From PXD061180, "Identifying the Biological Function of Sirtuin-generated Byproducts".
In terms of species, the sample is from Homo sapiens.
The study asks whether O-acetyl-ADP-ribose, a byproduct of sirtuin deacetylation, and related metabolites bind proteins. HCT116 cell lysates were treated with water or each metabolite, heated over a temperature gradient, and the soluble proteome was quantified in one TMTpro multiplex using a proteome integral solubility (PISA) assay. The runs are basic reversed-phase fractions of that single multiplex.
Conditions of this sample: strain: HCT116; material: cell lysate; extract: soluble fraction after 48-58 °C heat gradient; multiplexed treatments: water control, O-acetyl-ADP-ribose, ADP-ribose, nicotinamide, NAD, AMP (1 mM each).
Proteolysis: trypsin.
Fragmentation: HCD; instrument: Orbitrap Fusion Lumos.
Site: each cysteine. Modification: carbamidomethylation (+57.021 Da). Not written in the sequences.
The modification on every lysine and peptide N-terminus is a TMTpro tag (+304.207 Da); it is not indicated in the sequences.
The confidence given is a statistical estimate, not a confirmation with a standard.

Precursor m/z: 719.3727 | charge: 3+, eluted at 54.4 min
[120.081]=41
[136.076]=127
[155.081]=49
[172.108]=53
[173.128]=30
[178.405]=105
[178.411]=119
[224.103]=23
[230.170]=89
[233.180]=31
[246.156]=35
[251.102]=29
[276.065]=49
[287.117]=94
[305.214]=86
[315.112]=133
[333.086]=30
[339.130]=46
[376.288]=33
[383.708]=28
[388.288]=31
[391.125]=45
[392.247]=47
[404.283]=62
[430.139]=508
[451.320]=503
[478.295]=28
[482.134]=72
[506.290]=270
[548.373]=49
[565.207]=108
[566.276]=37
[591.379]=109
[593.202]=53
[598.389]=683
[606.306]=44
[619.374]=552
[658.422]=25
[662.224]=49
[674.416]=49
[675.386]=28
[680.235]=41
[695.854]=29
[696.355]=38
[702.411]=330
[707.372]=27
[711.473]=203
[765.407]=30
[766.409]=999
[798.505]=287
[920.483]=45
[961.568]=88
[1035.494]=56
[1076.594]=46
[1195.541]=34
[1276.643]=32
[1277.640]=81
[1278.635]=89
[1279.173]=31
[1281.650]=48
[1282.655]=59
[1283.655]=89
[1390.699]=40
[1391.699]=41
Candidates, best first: {"SNLM[Oxidation]PGCDYSLFK": "almost certain"}
PTMs: oxidation on M4
Elemental formula: C83[13C]14H152N18[15N]4O28S2
Calculated monoisotopic mass: 2155.0939 Da
Explained intensity: 75%
Cleavages seen: 11 of 12
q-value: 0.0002
Protein's organism: Homo sapiens
Neutral mass: 2155.096 Da
Termini: one end was not made by the enzyme
Residues whose order the peaks leave open: P5-G6
Peaks accounted for: 451.320 -> y1, 598.389 -> y2, 711.473 -> y3, 798.505 -> y4, 961.568 -> y5, 1076.594 -> y6, 1390.699 -> y9, 695.854 -> y9^2+, 392.247 -> b1, 506.290 -> b2, 619.374 -> b3, 766.409 -> b4, 920.483 -> b6, 1195.541 -> b8, 702.411 -> b4-CH4SO, 478.295 -> a2, 591.379 -> a3, 155.081 -> internal PG, 251.102 -> internal YS, 276.065 -> internal CD, 315.112 -> internal PGC, 333.086 -> internal GCD, 430.139 -> internal PGCD, 593.202 -> internal PGCDY, 680.235 -> internal PGCDYS, 120.081 -> imm(F), 136.076 -> imm(Y), 305.214 -> tag ion, 696.355 -> y9^2+ 13C, 1391.699 -> y9 13C